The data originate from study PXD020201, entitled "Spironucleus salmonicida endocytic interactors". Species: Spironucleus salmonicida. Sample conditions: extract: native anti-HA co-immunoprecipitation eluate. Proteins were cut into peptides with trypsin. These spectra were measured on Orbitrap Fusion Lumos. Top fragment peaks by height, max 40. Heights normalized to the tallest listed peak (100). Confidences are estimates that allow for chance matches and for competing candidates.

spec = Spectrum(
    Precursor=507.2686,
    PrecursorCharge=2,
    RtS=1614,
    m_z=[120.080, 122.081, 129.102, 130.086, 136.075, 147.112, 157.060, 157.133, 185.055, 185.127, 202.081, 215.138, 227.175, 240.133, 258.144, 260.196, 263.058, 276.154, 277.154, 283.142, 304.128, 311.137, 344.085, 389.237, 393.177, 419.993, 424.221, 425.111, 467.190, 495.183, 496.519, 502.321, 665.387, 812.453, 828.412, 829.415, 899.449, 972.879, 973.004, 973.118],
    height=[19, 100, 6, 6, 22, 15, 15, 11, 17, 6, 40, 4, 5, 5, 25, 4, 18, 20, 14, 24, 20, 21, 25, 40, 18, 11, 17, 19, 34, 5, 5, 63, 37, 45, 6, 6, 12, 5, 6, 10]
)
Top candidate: SNFYLLEK
Assignment confidence: secure, 99%
Other contenders: nothing close
Theoretical neutral mass: 1012.5229 Da; Mass error: -0.3 ppm; Explained intensity: 56%; Bonds covered: 6 of 7
Peak annotations:
120.080 imm F
129.102 y1-H2O
130.086 y1-NH3
136.075 imm Y
147.112 y1
185.055 b2-NH3
202.081 b2
227.175 int. LL
258.144 y2-H2O
276.154 y2
277.154 int. YL
283.142 int. FY-CO
311.137 int. FY
389.237 y3
424.221 int. FYL
495.183 b4-NH3
502.321 y4
665.387 y5
812.453 y6